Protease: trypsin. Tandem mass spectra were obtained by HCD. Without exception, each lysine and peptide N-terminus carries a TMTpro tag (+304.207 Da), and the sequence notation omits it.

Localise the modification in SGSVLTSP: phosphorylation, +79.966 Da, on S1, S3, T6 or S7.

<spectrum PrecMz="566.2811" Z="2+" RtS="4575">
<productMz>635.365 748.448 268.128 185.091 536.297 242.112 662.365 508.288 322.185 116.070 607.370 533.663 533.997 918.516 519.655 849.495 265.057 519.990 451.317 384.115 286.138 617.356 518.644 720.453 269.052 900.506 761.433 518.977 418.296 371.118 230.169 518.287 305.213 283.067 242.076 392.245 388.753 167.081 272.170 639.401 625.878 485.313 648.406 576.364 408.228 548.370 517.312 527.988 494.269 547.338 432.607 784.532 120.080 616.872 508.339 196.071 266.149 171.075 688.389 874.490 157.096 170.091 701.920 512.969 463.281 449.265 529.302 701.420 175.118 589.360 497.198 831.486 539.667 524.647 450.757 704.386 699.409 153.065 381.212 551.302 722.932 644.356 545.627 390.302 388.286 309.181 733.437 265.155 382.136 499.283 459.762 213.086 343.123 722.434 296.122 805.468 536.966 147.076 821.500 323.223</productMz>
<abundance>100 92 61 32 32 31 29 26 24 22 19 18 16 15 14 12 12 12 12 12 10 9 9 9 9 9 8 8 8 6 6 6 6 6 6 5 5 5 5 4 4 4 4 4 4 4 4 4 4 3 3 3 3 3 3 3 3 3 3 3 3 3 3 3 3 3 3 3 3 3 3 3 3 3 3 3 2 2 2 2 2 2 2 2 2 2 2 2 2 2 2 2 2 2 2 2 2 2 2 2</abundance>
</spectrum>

The modified site is S7, giving SGSVLTS(ph)P. The signal assigned to y2 at 283.067 and b6 at 849.495 is compatible with S7 and not with T6. b3 at 536.297, b4 at 635.365 and b5 at 748.448 will fit S7 but will not fit S3. Compatible with b3 at 536.297, b4 at 635.365 and b5 at 748.448: S7. Not compatible: S1.

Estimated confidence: 99%
Annotated peaks: y1 (116.070), y2-H3PO4 (185.091), y2-H2O (265.057), TS(ph) internal (269.052), y2 (283.067), y3-H3PO4 (286.138), cleaved tag (305.213), LTS(ph) internal (382.136), y3 (384.115), b1 (392.245), b2 (449.265), y4 (497.198), b3-H2O (518.287), b3 (536.297), a4 (607.370), b4-H2O (617.356), b4 (635.365), a5 (720.453), b5 (748.448), a6 (821.500), b6-H2O (831.486), b6 (849.495), b7-H3PO4 (918.516)